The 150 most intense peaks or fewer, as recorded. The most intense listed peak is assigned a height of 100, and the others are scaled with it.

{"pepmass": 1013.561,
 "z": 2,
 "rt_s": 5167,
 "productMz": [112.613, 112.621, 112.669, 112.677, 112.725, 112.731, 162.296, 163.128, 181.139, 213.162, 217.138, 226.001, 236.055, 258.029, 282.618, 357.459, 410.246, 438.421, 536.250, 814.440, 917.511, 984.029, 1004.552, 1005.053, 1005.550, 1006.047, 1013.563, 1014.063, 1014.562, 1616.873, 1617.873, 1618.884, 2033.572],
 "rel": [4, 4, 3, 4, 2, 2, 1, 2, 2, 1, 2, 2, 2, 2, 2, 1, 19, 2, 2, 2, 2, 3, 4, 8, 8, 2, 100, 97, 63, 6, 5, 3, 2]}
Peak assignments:
y1-H2O	163.128
y1	181.139
y4	410.246
b8	917.511
precursor-H2O++	1004.552
precursor-NH3++	1005.053
precursor-NH3++ isotope	1005.550
precursor-NH3++ 2nd isotope	1006.047
precursor++	1013.563
precursor++ isotope	1014.063
precursor++ 2nd isotope	1014.562
b14	1616.873
b14 isotope	1617.873
b14 2nd isotope	1618.884
Matches:
- R(+6)PTELLSNPQFIVDGATR(+6), 0.60
Neutral mass: 2025.107 Da

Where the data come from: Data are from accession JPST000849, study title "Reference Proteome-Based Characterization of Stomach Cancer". Species of origin: Homo sapiens. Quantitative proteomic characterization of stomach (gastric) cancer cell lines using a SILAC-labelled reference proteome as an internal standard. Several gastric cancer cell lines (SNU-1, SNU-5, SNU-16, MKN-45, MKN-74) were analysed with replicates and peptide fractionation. The sample: strain: SNU-1; material: cells; health: stomach cancer; fraction: fraction 7. Enzyme: trypsin. Setup: Q Exactive, HCD.